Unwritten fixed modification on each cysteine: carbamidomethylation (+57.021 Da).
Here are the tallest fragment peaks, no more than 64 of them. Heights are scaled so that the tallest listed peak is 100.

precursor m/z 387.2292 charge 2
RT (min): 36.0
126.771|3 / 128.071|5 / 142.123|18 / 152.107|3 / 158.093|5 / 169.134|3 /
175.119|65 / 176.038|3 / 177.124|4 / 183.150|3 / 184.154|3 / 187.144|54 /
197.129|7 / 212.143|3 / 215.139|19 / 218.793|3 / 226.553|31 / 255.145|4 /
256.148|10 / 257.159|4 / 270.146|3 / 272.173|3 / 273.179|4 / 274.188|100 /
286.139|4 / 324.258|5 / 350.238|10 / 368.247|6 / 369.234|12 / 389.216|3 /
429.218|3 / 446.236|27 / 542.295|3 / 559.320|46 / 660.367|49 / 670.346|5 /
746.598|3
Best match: ITIGDVR
Conf.: confident
Also possible: none found
Error: -0.6 ppm
Explained intensity: 72%
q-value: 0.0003
Protein: L-glutamate gamma-semialdehyde dehydrogenase (Ferpe_1995, H9UEV0)
Taxon: Fervidobacterium pennivorans
Interpreted peaks: {"y1-NH3": 158.093, "y1": 175.119, "a2": 187.144, "b2-H2O": 197.129, "b2": 215.139, "y2-NH3": 257.159, "y2": 274.188, "IGD internal": 286.139, "y3": 389.216, "y4": 446.236, "y5-NH3": 542.295, "y5": 559.320, "y6": 660.367}

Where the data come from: The sample was prepared from Fervidobacterium pennivorans DSM 9078. Proteins were extracted by bead-beating, briefly run into SDS-PAGE as a single band, alkylated and digested with trypsin. Peptides were analysed on an Orbitrap Exploris 480 in data-dependent mode and quantified by spectral counting. Sample conditions: strain: DSM 9078; genome: CP003260. Protein cleavage by trypsin. Analysis was carried out on Orbitrap Exploris 480.